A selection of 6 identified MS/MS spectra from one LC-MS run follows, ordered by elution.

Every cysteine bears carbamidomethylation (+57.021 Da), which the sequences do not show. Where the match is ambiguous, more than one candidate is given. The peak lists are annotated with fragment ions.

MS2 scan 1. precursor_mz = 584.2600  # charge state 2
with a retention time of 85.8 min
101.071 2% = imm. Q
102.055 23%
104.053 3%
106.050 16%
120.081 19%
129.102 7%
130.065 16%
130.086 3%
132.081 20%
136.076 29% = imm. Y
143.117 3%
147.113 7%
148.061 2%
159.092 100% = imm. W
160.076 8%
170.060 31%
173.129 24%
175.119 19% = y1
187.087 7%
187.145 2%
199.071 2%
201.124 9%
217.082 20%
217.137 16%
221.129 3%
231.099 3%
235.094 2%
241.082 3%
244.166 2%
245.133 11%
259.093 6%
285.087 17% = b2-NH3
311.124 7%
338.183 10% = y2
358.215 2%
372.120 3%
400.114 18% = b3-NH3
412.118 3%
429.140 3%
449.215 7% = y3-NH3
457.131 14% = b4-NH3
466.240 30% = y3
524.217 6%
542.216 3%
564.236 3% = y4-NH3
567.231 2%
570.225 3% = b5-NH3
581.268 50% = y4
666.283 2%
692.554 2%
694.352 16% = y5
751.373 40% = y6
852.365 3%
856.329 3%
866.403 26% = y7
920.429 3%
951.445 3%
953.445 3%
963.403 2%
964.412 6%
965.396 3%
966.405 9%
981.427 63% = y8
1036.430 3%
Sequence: WN(deam)DGLDQYR
Chance of being right: 99%
Calculated mass: 1166.4993 Da

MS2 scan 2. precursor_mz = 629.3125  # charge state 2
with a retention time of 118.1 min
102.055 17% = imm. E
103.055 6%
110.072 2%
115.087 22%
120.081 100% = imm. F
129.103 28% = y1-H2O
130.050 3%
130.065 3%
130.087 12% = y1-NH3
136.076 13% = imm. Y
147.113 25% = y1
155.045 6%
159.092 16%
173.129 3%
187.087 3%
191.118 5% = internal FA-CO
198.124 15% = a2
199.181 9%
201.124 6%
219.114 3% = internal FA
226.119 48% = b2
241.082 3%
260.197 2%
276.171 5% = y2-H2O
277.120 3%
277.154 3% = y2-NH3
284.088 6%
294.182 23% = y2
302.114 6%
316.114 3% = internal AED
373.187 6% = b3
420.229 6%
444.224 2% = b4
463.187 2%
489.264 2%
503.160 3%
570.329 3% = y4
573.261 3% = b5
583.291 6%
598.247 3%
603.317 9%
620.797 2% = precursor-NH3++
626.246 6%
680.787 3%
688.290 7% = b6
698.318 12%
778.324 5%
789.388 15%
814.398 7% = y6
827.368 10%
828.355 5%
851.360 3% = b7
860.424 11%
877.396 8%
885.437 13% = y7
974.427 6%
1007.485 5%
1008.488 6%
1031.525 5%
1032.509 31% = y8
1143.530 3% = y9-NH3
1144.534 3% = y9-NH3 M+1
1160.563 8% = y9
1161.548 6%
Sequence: PQFAEDYIFK
Chance of being right: 99%
Calculated mass: 1256.6077 Da

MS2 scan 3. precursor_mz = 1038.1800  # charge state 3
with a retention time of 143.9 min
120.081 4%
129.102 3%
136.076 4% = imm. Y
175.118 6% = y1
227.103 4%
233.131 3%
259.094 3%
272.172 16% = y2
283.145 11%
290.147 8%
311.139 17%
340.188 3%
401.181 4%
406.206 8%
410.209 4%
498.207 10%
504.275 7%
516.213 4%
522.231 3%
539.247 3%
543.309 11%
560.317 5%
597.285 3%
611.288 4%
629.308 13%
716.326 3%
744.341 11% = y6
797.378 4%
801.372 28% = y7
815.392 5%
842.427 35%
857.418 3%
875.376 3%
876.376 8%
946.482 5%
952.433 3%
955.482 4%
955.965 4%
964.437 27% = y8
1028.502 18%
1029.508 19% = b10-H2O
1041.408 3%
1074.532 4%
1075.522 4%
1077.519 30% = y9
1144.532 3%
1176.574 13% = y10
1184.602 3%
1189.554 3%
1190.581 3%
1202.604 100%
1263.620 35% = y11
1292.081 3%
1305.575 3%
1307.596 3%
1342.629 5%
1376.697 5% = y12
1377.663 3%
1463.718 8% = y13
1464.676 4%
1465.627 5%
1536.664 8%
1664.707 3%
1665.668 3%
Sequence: GTQTVNYVPSREGPYSISVLYGDEEVPR
Chance of being right: 90%
Calculated mass: 3111.5149 Da

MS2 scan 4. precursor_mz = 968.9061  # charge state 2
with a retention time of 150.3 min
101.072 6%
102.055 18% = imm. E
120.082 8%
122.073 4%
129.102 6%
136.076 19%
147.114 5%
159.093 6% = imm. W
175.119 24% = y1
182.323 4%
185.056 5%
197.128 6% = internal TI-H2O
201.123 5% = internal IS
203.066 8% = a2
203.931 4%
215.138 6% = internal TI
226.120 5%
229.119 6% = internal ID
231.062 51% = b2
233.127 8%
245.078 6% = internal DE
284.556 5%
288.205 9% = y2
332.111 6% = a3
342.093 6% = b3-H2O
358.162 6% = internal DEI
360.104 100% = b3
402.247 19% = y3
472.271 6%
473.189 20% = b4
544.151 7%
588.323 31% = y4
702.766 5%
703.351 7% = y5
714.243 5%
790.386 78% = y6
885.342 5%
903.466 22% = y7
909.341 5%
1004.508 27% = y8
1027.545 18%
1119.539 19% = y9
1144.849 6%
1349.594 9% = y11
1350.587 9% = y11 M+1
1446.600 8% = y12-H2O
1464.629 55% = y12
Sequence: DDEIDDDDTISDWNLR
Chance of being right: 99%
Calculated mass: 1935.7970 Da

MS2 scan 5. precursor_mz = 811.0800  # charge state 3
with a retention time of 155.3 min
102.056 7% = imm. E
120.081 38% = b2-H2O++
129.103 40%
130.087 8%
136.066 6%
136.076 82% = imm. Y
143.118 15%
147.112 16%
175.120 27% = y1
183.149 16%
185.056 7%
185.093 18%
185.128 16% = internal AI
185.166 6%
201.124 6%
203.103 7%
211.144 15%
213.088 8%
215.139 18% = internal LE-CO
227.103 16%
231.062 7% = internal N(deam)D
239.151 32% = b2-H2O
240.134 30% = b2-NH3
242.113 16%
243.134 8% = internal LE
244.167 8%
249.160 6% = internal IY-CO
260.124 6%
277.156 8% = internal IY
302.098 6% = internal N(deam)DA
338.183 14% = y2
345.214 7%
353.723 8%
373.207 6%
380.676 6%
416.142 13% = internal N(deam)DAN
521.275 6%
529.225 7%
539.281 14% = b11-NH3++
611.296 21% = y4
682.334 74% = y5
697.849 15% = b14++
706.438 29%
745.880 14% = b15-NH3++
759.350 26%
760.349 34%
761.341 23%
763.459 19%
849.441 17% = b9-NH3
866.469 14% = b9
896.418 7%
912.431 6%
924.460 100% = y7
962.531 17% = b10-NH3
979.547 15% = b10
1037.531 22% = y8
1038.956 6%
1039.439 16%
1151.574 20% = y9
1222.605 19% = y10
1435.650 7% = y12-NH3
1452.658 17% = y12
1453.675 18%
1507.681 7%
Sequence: QKPGVGLDAIN(deam)DANLLEACIYR
Chance of being right: 85%
Alternative assignments: QKPGVGLDAINDAN(deam)LLEACIYR (5%)
Calculated mass: 2430.2213 Da

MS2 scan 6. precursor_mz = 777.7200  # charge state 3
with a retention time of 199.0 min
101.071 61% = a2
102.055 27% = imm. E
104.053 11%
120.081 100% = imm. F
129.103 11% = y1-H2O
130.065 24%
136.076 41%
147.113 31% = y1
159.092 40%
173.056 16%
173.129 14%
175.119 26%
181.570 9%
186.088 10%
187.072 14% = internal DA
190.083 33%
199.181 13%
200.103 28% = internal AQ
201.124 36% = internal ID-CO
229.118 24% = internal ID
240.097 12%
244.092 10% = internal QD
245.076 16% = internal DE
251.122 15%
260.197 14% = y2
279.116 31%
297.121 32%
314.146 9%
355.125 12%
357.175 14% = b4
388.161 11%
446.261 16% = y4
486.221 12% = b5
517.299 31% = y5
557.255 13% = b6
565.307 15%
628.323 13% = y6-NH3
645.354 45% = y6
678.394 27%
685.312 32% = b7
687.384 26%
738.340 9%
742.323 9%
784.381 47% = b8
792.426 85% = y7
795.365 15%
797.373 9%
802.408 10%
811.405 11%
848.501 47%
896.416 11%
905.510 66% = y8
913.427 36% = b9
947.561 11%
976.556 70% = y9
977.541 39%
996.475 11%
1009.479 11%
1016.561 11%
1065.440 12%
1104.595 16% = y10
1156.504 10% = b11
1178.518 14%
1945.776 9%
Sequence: AGIDEAQVEQDAQALFQAGELK
Chance of being right: 99%
Calculated mass: 2330.1390 Da

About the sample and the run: Sample source (organism): Homo sapiens. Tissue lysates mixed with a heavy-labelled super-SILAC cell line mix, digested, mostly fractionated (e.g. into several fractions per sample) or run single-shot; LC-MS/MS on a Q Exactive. Recorded for this sample: strain: MCF7; material: cell line. How were the ions fragmented? By HCD.